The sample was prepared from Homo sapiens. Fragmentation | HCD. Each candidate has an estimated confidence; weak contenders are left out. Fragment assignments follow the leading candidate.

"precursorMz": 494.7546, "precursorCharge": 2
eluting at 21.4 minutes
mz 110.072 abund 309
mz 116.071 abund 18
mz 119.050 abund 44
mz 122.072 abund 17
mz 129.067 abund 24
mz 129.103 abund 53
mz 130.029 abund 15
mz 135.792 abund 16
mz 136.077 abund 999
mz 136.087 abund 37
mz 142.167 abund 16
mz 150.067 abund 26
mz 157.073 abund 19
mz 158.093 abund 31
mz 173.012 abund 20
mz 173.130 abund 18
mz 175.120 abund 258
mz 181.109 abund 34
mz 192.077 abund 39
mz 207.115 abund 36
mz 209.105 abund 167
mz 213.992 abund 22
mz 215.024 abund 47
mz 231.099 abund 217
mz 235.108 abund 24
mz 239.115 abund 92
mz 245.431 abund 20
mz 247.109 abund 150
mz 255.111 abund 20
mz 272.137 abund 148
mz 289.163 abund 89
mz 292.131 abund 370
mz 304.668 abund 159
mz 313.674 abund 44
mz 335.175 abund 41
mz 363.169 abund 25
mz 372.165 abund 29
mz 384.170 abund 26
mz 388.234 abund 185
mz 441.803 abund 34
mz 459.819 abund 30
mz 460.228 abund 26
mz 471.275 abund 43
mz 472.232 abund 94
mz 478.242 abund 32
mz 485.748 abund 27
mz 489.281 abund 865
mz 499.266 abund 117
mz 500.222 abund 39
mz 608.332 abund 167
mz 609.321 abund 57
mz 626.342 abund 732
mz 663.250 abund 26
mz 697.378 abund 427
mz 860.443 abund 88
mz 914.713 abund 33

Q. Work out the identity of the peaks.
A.
- 110.07: imm. H
- 129.07: b2
- 136.08: imm. Y
- 158.09: y1-NH3
- 175.12: y1
- 181.11: internal AH-CO
- 207.12: internal AY-CO
- 209.11: internal AH
- 235.11: internal AY
- 239.12: internal HT
- 272.14: y2-NH3
- 289.16: y2
- 292.13: b3
- 304.67: y5-H2O++
- 313.67: y5++
- 335.18: a4
- 363.17: b4
- 388.23: y3
- 471.28: y4-H2O
- 485.75: p-H2O++
- 489.28: y4
- 608.33: y5-H2O
- 626.34: y5
- 697.38: y6
- 860.44: y7

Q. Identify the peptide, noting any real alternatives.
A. GAYAHTVNR
Estimated confidence: 99%

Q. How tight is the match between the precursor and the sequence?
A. The m/z calculates to 494.7516, so the error is +6.1 ppm.

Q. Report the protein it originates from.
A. Alkaline phosphatase, germ cell type (ALPG, P10696), residues 177 to 185.

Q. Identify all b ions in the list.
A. b2, b3 and b4.